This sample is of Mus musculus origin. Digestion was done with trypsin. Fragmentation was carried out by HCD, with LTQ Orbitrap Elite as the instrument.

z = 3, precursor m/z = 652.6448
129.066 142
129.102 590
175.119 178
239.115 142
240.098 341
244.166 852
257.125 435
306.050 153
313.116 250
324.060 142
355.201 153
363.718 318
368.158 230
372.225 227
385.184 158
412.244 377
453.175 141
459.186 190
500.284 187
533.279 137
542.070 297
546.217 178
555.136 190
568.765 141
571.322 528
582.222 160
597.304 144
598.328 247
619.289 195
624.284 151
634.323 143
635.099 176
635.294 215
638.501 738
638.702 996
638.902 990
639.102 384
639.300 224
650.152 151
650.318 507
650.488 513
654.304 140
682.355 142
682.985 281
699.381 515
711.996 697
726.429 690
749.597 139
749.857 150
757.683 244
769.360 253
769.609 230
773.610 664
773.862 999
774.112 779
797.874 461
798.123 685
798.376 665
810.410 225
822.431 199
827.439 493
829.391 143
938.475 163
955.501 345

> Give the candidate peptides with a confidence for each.
DSQQSAQQQQQQAQQPK [0.99]

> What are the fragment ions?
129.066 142 none
129.102 590 y1-H2O
175.119 178 none
239.115 142 none
240.098 341 none
244.166 852 y2
257.125 435 none
306.050 153 none
313.116 250 b3-H2O
324.060 142 none
355.201 153 y3-NH3
363.718 318 none
368.158 230 none
372.225 227 y3
385.184 158 internal QQQ
412.244 377 none
453.175 141 none
459.186 190 b4
500.284 187 y4
533.279 137 none
542.070 297 none
546.217 178 b5
555.136 190 none
568.765 141 none
571.322 528 y5
582.222 160 none
597.304 144 none
598.328 247 none
619.289 195 none
624.284 151 none
634.323 143 none
635.099 176 none
635.294 215 none
638.501 738 none
638.702 996 none
638.902 990 none
639.102 384 none
639.300 224 none
650.152 151 none
650.318 507 none
650.488 513 none
654.304 140 none
682.355 142 y6-NH3
682.985 281 none
699.381 515 y6
711.996 697 none
726.429 690 none
749.597 139 none
749.857 150 none
757.683 244 none
769.360 253 none
769.609 230 none
773.610 664 none
773.862 999 none
774.112 779 none
797.874 461 none
798.123 685 none
798.376 665 none
810.410 225 y7-NH3
822.431 199 none
827.439 493 y7
829.391 143 none
938.475 163 y8-NH3
955.501 345 y8

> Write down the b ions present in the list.
b4 and b5.

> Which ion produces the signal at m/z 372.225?
The peak at m/z 372.225 belongs to y3, i.e. the last 3 residues (QPK), charge 1+.

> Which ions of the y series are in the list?
y2, y3, y4, y5, y6, y7 and y8.